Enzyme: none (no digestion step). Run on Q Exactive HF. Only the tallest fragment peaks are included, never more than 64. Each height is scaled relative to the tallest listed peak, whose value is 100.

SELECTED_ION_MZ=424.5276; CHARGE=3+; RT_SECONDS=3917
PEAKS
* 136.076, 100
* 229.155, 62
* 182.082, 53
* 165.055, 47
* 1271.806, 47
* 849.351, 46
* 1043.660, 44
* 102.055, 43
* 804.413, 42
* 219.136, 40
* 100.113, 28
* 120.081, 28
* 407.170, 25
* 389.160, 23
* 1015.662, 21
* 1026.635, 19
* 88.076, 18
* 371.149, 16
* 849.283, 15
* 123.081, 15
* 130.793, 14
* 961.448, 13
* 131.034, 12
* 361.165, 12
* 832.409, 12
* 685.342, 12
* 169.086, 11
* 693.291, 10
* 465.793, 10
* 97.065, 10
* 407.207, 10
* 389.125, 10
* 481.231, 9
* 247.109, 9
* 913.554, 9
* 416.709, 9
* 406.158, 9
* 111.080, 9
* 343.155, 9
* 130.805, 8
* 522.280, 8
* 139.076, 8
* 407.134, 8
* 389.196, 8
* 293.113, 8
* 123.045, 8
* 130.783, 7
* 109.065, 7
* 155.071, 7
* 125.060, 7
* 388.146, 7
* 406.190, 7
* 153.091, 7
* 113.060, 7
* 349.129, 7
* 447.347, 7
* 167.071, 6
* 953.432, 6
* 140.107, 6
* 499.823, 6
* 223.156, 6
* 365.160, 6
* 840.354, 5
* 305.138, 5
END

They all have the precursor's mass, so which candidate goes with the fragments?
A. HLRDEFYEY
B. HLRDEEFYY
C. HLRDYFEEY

C, HLRDYFEEY. Looking at matched b and y ions, we get 4 for A, 2 for B and 7 for C.

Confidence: 0.99
Peak assignments: 102.055 is E immonium; 120.081 is F immonium; 136.076 is Y immonium; 182.082 is y1; 223.156 is a2; 293.113 is y2-H2O; 416.709 is b6++; 481.231 is b7++; 522.280 is b4; 685.342 is b5; 804.413 is a6; 832.409 is b6; 961.448 is b7